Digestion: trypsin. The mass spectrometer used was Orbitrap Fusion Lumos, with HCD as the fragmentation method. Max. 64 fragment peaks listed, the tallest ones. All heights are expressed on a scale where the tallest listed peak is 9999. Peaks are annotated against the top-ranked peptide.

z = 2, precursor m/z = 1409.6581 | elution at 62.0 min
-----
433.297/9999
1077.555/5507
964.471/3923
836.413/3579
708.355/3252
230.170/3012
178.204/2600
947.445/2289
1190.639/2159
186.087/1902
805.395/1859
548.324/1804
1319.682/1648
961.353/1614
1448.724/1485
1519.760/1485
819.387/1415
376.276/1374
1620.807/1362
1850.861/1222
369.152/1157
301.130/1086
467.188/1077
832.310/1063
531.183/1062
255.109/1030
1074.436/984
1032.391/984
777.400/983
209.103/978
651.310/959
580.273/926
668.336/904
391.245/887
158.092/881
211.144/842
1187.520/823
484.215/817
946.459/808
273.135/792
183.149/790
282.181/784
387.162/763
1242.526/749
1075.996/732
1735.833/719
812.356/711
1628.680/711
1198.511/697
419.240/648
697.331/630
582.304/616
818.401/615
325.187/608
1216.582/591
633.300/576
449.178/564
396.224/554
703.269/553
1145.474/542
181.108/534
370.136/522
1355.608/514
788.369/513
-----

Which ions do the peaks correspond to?
mz,ion
376.28,y1 +K[TMT6plex]
433.30,y2 +G
548.32,y3 +D
708.36,y4 +C[Carbamidomethyl]
836.41,y5 +Q
964.47,y6 +Q
1077.56,y7 +L
1190.64,y8 +I
1319.68,y9 +E
1448.72,y10 +E
1519.76,y11 +A
1620.81,y12 +T
1735.83,y13 +D
1850.86,y14 +D
1076.00,y16++ +HY
1216.58,y19++ +PLA
186.09,b2 +NA
387.16,b4 +SN
484.22,b5 +P
668.34,b7 +LA
805.40,b8 +H
1198.51,b11 +YDD
1628.68,b15
818.40,y5-H2O
819.39,y5-NH3
946.46,y6-H2O
947.45,y6-NH3
255.11,b3-H2O
369.15,b4-H2O
370.14,b4-NH3
467.19,b5-NH3
580.27,b6-NH3
651.31,b7-NH3
788.37,b8-NH3
158.09,a2
777.40,a8
181.11,internal-AH-CO
183.15,internal-PL-CO
209.10,internal-AH
211.14,internal-PL
273.14,internal-HY-CO
282.18,internal-PLA
301.13,internal-HY
325.19,internal-NPL
396.22,internal-NPLA
419.24,internal-PLAH
531.18,internal-HYDD
582.30,internal-PLAHY
697.33,internal-PLAHYD
230.17,intact tag

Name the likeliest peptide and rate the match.
  NASNPLAHYDDTAEEILQQC[Carbamidomethyl]DGK[TMT6plex]: almost certain